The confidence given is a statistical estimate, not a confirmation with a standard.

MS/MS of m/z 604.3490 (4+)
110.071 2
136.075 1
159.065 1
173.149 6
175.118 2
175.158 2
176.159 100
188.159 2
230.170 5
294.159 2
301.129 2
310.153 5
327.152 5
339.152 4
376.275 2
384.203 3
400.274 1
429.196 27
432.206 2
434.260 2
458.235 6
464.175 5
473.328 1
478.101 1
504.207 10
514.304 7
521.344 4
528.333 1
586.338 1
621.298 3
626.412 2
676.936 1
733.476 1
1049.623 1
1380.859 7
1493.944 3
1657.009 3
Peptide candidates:
1) (+229.16)-VAQVGK(+229.16)PLELYHYPADR, fairly high, 90%
Molecular formula: C106[13C]8H178N26[15N]2O29
Precursor error: +6.0 ppm
Bonds covered: 10 of 16
Measured neutral mass: 2413.367 Da
Residues whose order the peaks leave open: V1-A2, V4-K6, P7-L8, P14-D16
Fragment annotation: 175.118: y1, 458.235: y4, 621.298: y5, 400.274: b2, 528.333: b3, 521.344: b6++, 626.412: b8++, 1380.859: b9, 1493.944: b10, 1657.009: b11, 110.071: immonium H, 136.075: immonium Y, 230.170: intact tag

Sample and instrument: The enzyme used for digestion was trypsin. Acquired on Orbitrap Fusion Lumos.